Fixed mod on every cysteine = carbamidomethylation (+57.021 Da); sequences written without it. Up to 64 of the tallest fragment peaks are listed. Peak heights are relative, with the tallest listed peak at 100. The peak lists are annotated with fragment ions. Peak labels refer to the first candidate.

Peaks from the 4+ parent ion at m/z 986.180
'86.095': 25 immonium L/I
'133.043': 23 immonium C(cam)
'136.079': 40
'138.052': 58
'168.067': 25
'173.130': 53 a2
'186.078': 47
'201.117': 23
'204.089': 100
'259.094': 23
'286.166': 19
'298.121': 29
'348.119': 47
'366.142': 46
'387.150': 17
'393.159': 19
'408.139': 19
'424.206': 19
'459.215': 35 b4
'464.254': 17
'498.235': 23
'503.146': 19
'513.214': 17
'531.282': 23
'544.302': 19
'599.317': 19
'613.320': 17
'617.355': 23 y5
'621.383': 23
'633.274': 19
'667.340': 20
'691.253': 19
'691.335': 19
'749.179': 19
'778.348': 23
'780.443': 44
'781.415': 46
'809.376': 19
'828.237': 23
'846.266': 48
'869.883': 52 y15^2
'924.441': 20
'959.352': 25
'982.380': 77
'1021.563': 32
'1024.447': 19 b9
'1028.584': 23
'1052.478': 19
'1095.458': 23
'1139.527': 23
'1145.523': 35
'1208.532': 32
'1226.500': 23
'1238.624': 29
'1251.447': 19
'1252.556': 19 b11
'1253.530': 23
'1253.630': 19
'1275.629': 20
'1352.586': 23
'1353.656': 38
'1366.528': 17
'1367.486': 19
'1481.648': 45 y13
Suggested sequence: SLEELADEHDLGEDIYDCVPCEDGGDDIYEDIIK (confidence 0.60)

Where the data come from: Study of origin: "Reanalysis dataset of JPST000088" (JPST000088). Species sampled: Homo sapiens. Digest: trypsin. Measured on TripleTOF 5600.